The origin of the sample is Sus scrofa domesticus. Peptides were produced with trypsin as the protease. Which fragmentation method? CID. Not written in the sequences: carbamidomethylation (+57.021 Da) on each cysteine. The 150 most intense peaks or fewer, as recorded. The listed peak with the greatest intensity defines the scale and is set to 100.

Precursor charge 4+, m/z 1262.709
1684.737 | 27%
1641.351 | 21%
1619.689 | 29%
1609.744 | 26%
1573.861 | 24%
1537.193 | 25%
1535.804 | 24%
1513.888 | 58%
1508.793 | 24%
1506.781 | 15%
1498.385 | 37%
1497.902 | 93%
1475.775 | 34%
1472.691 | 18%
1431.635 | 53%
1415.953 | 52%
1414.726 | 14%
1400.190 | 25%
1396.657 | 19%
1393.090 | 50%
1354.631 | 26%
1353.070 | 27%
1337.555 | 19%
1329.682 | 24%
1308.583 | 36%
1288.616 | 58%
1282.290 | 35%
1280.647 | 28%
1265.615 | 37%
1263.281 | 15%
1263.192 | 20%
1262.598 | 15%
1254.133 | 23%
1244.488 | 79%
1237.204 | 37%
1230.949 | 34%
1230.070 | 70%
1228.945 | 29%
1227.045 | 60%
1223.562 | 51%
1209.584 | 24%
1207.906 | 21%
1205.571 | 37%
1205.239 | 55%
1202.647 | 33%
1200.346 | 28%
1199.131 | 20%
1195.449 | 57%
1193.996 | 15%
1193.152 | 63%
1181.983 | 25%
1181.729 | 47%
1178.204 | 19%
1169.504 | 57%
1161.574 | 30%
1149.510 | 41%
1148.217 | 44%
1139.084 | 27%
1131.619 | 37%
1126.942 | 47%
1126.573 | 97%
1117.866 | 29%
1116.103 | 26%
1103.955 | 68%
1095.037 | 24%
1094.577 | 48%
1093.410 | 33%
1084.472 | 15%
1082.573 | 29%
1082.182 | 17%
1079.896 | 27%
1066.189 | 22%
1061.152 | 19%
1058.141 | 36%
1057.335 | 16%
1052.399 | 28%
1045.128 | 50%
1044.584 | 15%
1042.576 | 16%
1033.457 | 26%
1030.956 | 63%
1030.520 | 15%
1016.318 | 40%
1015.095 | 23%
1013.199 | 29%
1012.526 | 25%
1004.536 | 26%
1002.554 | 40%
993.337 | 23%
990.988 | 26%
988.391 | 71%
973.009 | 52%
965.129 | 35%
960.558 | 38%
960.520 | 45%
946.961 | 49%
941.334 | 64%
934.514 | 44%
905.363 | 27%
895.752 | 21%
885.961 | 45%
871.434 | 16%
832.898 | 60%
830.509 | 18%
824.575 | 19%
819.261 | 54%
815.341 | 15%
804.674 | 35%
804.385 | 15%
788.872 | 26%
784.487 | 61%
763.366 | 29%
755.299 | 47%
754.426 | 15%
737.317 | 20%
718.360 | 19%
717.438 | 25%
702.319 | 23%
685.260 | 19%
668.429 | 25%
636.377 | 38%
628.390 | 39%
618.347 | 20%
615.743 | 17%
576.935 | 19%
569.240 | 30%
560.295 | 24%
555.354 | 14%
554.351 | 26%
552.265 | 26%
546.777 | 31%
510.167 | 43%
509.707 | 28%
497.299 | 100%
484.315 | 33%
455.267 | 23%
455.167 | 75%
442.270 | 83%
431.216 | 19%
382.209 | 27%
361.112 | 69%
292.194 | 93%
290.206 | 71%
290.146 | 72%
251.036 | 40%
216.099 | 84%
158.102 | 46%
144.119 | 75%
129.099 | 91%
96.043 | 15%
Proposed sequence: unidentified
Precursor neutral mass: 5046.807 Da